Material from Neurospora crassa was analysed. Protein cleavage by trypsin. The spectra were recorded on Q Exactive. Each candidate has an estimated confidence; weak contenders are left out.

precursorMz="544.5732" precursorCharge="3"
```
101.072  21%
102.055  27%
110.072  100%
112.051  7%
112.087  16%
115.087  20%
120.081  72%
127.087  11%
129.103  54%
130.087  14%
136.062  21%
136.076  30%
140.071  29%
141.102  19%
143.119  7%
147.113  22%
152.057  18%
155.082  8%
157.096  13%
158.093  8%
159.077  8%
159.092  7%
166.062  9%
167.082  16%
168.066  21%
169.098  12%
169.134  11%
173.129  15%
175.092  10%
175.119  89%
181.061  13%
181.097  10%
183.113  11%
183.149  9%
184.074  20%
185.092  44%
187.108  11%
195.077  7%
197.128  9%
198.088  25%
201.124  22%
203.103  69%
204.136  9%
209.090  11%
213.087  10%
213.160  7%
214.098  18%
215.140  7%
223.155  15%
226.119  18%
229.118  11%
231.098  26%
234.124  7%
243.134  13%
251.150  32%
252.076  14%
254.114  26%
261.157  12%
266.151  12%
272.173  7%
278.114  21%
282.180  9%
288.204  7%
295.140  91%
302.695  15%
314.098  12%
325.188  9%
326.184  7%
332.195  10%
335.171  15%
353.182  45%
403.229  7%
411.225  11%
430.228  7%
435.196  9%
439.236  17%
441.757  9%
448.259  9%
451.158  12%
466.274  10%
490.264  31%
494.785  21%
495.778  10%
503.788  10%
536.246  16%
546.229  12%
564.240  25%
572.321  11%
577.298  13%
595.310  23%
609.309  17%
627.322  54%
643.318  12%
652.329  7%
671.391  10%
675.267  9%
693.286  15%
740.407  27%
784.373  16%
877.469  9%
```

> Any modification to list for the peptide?
Yes, this peptide has phosphorylation on S4.

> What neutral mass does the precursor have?
The m/z less the proton mass (1.00728), all multiplied by 3, is 1630.698 Da.

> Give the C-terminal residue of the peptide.
Residue: arginine (R).

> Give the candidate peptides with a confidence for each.
TEES[+79.9663]DIHIHSIDR
Assignment confidence: 98%

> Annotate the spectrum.
- 175.12: y_1
- 403.23: y_3
- 490.26: y_4
- 627.32: y_5
- 740.41: y_6
- 877.47: y_7
- 439.24: y_7²⁺
- 495.78: y_8²⁺
- 231.10: b_2
- 158.09: y_1-NH3
- 609.31: y_5-H2O
- 430.23: y_7-H2O²⁺
- 652.33: y_11-H3PO4²⁺
- 213.09: b_2-H2O
- 203.10: a_2
- 102.06: Imm-E
- 110.07: Imm-H
- 112.09: Imm-R-NH3